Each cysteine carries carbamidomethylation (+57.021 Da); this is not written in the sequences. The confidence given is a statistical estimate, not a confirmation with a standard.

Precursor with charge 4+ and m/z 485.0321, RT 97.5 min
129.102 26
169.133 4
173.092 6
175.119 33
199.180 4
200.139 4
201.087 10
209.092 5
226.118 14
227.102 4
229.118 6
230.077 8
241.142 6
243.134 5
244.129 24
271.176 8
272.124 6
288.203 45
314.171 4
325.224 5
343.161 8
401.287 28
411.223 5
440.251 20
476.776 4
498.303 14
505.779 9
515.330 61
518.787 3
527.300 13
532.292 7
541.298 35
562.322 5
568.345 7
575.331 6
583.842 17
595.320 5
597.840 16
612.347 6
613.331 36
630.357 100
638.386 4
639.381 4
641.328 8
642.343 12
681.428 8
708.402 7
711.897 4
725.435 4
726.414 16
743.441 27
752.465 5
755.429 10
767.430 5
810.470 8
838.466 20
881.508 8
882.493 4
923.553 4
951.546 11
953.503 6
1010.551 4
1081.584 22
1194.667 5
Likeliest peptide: KDPVKLEAEALLDNLIR - confident
Calculated monoisotopic mass: 1936.0993 Da
Error: -0.0 ppm
Matched intensity: 76%
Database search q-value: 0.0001
Labelled peaks:
129.102 26 unknown
169.133 4 unknown
173.092 6 int. EA-CO
175.119 33 y1
199.180 4 unknown
200.139 4 unknown
201.087 10 int. EA
209.092 5 unknown
226.118 14 b2-H2O
227.102 4 b2-NH3
229.118 6 int. LD
230.077 8 int. DN
241.142 6 unknown
243.134 5 int. LE
244.129 24 b2
271.176 8 y2-NH3
272.124 6 int. AEA
288.203 45 y2
314.171 4 int. LEA
325.224 5 int. PVK
343.161 8 int. LDN
401.287 28 y3
411.223 5 unknown
440.251 20 b4
476.776 4 unknown
498.303 14 y4-NH3
505.779 9 b9²⁺
515.330 61 y4
518.787 3 unknown
527.300 13 unknown
532.292 7 b10-H2O²⁺
541.298 35 b10²⁺
562.322 5 unknown
568.345 7 b5
575.331 6 unknown
583.842 17 unknown
595.320 5 unknown
597.840 16 b11²⁺
612.347 6 y5-H2O
613.331 36 y5-NH3
630.357 100 y5
638.386 4 int. PVKLEA
639.381 4 unknown
641.328 8 unknown
642.343 12 unknown
681.428 8 b6
708.402 7 unknown
711.897 4 b13²⁺
725.435 4 y6-H2O
726.414 16 y6-NH3
743.441 27 y6
752.465 5 unknown
755.429 10 unknown
767.430 5 unknown
810.470 8 b7
838.466 20 unknown
881.508 8 b8
882.493 4 unknown
923.553 4 unknown
951.546 11 unknown
953.503 6 unknown
1010.551 4 b9
1081.584 22 b10
1194.667 5 b11

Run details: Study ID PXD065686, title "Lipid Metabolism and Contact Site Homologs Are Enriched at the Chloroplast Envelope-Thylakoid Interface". Organism: Lathyrus oleraceus. The sample: material: chloroplast membrane fraction; extract: sucrose gradient membrane fraction, in-gel tryptic digest. The peptides come from proteins digested with trypsin. Analysis was carried out on Orbitrap Eclipse.